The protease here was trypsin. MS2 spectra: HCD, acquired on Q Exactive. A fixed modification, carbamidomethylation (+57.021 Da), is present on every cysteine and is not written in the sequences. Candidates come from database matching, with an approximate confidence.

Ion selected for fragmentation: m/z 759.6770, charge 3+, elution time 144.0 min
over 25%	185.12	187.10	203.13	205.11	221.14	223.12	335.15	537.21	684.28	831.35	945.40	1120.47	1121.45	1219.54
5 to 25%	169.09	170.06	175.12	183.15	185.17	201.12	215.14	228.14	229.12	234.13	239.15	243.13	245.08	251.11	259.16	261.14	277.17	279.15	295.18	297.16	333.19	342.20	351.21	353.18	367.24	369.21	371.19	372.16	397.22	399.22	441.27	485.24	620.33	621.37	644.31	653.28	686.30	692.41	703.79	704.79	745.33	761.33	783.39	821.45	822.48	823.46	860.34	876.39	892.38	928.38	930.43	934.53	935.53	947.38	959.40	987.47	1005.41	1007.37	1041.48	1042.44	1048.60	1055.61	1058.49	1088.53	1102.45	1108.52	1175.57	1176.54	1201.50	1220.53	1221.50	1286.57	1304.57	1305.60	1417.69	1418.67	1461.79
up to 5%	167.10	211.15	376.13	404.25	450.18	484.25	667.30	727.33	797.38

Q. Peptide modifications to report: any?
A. Negative.

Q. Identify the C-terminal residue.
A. Arginine, symbol R.

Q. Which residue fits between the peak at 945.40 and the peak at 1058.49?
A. Subtraction gives 113.09, which matches the residue mass of leucine or isoleucine (L/I) (113.08).

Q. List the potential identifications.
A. LPWSCTMEDVLNFFSDCR (confidence 99%)

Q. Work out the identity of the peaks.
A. 175.12 -> y1 | 335.15 -> y2 | 450.18 -> y3 | 537.21 -> y4 | 684.28 -> y5 | 831.35 -> y6 | 945.40 -> y7 | 1058.49 -> y8 | 211.15 -> b2 | 397.22 -> b3 | 484.25 -> b4 | 745.33 -> b6 | 876.39 -> b7 | 1005.41 -> b8 | 1120.47 -> b9 | 1219.54 -> b10 | 928.38 -> y7-NH3 | 727.33 -> b6-H2O | 1102.45 -> b9-H2O | 1201.50 -> b10-H2O | 183.15 -> a2

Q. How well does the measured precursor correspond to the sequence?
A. Against the calculated m/z of 759.6640, the error is +17.2 ppm.

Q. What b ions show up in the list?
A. b2, b3, b4, b6, b7, b8, b9 and b10.

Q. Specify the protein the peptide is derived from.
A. G-rich sequence factor 1 (GRSF1, Q12849), residues 157 to 174.